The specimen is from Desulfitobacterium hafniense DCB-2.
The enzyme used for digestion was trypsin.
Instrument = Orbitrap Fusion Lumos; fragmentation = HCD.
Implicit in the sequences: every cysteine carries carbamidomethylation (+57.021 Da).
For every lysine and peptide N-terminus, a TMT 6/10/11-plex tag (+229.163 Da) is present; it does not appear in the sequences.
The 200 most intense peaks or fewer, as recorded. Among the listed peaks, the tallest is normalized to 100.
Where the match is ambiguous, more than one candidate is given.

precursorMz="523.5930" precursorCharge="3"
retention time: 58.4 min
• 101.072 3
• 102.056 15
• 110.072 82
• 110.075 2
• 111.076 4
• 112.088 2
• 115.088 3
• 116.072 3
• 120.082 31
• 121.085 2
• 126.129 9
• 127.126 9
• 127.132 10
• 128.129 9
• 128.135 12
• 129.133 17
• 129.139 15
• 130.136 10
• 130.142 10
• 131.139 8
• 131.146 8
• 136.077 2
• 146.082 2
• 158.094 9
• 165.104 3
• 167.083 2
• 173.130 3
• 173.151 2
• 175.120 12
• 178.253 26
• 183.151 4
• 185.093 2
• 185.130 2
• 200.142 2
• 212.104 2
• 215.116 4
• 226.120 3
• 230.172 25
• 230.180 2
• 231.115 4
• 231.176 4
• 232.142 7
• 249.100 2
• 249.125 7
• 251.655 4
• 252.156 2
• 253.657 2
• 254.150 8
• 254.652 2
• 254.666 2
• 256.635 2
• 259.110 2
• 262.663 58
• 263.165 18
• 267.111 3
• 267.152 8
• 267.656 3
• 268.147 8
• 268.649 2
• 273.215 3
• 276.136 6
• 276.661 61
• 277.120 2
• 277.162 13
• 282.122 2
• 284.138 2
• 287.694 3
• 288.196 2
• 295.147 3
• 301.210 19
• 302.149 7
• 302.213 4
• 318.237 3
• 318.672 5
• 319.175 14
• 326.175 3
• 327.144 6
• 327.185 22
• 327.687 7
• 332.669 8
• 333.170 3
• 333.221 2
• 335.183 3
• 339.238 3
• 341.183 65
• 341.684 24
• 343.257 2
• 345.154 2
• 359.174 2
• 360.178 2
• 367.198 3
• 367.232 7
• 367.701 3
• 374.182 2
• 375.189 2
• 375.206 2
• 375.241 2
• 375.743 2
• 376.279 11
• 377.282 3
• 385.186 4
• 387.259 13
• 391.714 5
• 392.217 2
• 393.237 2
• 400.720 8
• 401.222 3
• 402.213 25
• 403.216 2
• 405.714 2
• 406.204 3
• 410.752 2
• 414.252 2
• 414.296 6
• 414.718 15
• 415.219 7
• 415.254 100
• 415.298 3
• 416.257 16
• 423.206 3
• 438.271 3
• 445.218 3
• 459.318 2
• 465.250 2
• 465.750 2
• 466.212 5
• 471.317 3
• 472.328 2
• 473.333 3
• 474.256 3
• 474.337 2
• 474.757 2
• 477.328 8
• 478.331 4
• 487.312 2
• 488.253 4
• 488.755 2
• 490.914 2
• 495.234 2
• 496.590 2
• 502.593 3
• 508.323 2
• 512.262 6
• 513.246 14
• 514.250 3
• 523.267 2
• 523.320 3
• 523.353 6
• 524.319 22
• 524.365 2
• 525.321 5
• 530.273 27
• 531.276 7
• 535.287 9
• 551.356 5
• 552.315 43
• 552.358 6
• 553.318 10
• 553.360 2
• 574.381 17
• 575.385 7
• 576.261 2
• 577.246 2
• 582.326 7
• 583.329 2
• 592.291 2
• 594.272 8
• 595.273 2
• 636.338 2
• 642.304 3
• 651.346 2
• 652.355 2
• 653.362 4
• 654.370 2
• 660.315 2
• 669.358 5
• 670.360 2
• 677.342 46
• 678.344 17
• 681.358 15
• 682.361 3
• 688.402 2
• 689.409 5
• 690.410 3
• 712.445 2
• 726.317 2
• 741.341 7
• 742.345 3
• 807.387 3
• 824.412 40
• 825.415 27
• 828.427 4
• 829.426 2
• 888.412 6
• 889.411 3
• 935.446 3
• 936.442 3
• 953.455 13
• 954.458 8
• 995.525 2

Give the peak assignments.
175.120: y1 | 232.142: y2 | 319.175: y3 | 466.212: y4 | 594.272: y5 | 741.341: y6 | 888.412: y7 | 301.210: b1 | 415.254: b2 | 552.315: b3 | 276.661: b3^2+ | 681.358: b4 | 341.183: b4^2+ | 828.427: b5 | 414.718: b5^2+ | 488.253: b6^2+ | 158.094: y1-NH3 | 215.116: y2-NH3 | 302.149: y3-NH3 | 402.213: y4-CH4SO | 530.273: y5-CH4SO | 576.261: y5-H2O | 577.246: y5-NH3 | 677.342: y6-CH4SO | 824.412: y7-CH4SO | 953.455: y8-CH4SO | 535.287: b3-NH3 | 268.147: b3-NH3^2+ | 332.669: b4-NH3^2+ | 405.714: b5-H2O^2+ | 406.204: b5-NH3^2+ | 660.315: b9-H2O^2+ | 273.215: a1 | 387.259: a2 | 653.362: a4 | 249.100: int(HE-H2O) | 249.125: int(EF-CO) | 259.110: int(EF-H2O) | 267.111: int(HE) | 267.152: int(FF-CO) | 276.136: int(FQ) | 277.120: int(EF) | 295.147: int(FF) | 423.206: int(FFQ) | 101.072: imm Q | 102.056: imm E | 110.072: imm H | 112.088: imm R-NH3 | 120.082: imm F | 230.172: cleaved tag | 126.129: reporter | 127.126: reporter | 127.132: reporter | 128.129: reporter | 128.135: reporter | 129.133: reporter | 129.139: reporter | 130.136: reporter | 130.142: reporter | 131.139: reporter | 131.146: reporter | 111.076: imm H isotope | 121.085: imm F isotope | 231.176: cleaved tag isotope | 268.649: b3-NH3^2+ isotope | 277.162: b3^2+ isotope | 302.213: b1 isotope | 333.170: b4-NH3^2+ isotope | 341.684: b4^2+ isotope | 403.216: y4-CH4SO isotope | 415.219: b5^2+ isotope | 416.257: b2 isotope | 488.755: b6^2+ isotope | 531.276: y5-CH4SO isotope | 553.318: b3 isotope | 595.273: y5 isotope | 654.370: a4 isotope | 678.344: y6-CH4SO isotope | 682.361: b4 isotope | 742.345: y6 isotope | 825.415: y7-CH4SO isotope | 829.426: b5 isotope | 889.411: y7 isotope | 954.458: y8-CH4SO isotope

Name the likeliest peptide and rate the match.
#1 ANHEFFQM[Oxidation]SGR (prob. 0.99)

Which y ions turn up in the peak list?
y1, y2, y3, y4, y5, y6 and y7.

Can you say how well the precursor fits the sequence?
The calculated m/z is 523.5874, so the error is +10.6 ppm.